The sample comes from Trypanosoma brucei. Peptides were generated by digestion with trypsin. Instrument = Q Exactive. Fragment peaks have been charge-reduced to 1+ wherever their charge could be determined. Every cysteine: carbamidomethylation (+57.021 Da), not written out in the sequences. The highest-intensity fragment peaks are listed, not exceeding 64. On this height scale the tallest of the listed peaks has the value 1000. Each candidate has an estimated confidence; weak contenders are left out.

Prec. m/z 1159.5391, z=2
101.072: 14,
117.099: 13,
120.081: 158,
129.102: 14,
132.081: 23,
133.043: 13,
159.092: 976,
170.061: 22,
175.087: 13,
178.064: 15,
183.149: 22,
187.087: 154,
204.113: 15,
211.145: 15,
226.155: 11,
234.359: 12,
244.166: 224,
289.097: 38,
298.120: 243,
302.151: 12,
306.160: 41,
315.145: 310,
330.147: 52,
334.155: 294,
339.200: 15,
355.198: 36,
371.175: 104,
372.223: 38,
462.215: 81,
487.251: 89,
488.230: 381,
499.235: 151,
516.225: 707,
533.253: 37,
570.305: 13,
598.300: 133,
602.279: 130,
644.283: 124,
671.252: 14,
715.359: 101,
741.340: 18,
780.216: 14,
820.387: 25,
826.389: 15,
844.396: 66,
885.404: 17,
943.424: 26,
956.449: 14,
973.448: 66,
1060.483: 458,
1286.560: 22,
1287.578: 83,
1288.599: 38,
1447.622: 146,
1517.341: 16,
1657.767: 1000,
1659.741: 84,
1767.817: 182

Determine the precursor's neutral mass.
By the relation M = (m/z − 1.00728) × 2, M is 2317.064 Da.

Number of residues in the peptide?
19 residues.

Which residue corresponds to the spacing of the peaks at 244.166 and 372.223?
Here the gap is 128.057, a match for glutamine (Q) with its residue mass of 128.059.

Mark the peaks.
- 101.072: a1
- 120.081: immonium F
- 129.102: y1-H2O
- 133.043: immonium C(cam)
- 159.092: immonium W
- 183.149: internal PL-CO
- 211.145: internal PL
- 226.155: y2-H2O
- 244.166: y2
- 289.097: internal CQ
- 306.160: internal FW-CO
- 315.145: internal WQ
- 330.147: b3-NH3
- 334.155: internal FW
- 355.198: y3-NH3
- 371.175: internal PLC
- 372.223: y3
- 462.215: internal FWQ
- 487.251: y4
- 499.235: internal QPLC
- 516.225: b4-NH3
- 533.253: b4
- 598.300: internal PLCQV
- 602.279: y5
- 644.283: b5-NH3
- 715.359: y6
- 741.340: b6-NH3
- 820.387: y14-H2O(2+)
- 826.389: y7-H2O
- 844.396: y7
- 973.448: y8
- 1060.483: y9
- 1447.622: y12
- 1657.767: y14
- 1767.817: y15-H2O

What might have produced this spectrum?
QAFWQPLCQVSEELDDQPK - firm, 99%

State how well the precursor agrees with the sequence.
Expected m/z 1159.5415; deviation -2.1 ppm.

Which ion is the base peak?
The ion y14 accounts for m/z 1657.767: the last 14 residues (PLCQVSEELDDQPK), charge 1+.

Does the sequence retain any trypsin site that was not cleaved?
None.